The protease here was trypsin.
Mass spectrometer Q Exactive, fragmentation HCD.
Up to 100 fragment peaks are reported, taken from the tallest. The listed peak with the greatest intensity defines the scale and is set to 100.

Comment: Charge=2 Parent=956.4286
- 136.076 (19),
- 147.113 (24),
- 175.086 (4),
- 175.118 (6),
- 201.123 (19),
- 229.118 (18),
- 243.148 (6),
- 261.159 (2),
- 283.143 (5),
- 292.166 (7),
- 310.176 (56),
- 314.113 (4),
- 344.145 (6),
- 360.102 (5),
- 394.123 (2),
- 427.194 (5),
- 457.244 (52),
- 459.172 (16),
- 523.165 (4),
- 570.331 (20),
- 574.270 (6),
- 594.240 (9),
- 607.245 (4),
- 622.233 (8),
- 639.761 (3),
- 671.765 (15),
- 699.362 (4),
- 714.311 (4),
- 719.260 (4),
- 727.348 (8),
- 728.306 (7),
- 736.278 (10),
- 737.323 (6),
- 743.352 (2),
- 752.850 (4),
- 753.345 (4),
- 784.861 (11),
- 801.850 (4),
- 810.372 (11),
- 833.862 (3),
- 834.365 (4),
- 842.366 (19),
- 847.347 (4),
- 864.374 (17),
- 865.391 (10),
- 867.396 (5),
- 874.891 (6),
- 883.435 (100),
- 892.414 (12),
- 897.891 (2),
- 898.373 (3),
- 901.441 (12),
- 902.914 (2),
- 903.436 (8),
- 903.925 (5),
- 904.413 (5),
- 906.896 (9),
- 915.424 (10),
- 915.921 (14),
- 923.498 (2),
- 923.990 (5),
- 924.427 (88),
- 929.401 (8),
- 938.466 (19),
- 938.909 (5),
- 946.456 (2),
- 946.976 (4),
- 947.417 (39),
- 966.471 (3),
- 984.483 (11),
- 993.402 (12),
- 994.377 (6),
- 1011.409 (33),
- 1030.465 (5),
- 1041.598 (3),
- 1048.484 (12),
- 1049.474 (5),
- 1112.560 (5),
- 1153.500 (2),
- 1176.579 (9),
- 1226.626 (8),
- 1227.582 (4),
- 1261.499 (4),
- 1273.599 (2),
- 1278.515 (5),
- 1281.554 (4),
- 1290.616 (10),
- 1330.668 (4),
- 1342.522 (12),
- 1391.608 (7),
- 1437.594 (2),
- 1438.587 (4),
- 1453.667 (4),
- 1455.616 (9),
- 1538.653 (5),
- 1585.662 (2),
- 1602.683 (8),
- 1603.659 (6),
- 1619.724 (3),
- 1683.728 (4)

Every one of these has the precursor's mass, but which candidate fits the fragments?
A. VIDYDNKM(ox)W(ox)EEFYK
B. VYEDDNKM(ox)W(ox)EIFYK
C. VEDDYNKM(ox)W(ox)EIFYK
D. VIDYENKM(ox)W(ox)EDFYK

Option C, VEDDYNKM(ox)W(ox)EIFYK. Totals of matched b and y ions: 8 for A, 21 for B, 29 for C and 8 for D.

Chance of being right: 90%
Annotated peaks: 147.113 is y(1) +K, 310.176 is y(2) +Y, 457.244 is y(3) +F, 570.331 is y(4) +I, 699.362 is y(5) +E, 901.441 is y(6) +W(ox), 1048.484 is y(7) +M(ox), 1176.579 is y(8) +K, 1290.616 is y(9) +N, 1453.667 is y(10) +Y, 727.348 is y(10)++, 784.861 is y(11)++ +D, 1683.728 is y(12) +D, 842.366 is y(12)++, 906.896 is y(13)++ +E, 229.118 is b(2) +VE, 344.145 is b(3) +D, 459.172 is b(4) +D, 622.233 is b(5) +Y, 736.278 is b(6) +N, 864.374 is b(7) +K, 1011.409 is b(8) +M(ox), 607.245 is b(9)++ +W(ox), 1342.522 is b(10) +E, 671.765 is b(10)++, 1455.616 is b(11) +I, 728.306 is b(11)++, 1602.683 is b(12) +F, 801.850 is b(12)++, 292.166 is y(2)-H2O, 883.435 is y(6)-H2O, 984.483 is y(7)-CH4SO, 1030.465 is y(7)-H2O, 1226.626 is y(9)-CH4SO, 1273.599 is y(9)-NH3, 810.372 is y(12)-CH4SO++, 833.862 is y(12)-NH3++, 874.891 is y(13)-CH4SO++, 897.891 is y(13)-H2O++, 898.373 is y(13)-NH3++, 719.260 is b(6)-NH3, 847.347 is b(7)-NH3, 993.402 is b(8)-H2O, 994.377 is b(8)-NH3, 1391.608 is b(11)-CH4SO, 1437.594 is b(11)-H2O, 1438.587 is b(11)-NH3, 1585.662 is b(12)-NH3, 201.123 is a(2), 594.240 is a(5), 924.427 is precursor-CH4SO++, 947.417 is precursor-H2O++, 243.148 is int. NK, 261.159 is int. IF, 360.102 is int. EDD, 394.123 is int. DDY, 523.165 is int. EDDY, 136.076 is imm Y, 834.365 is y(12)-NH3++ isotope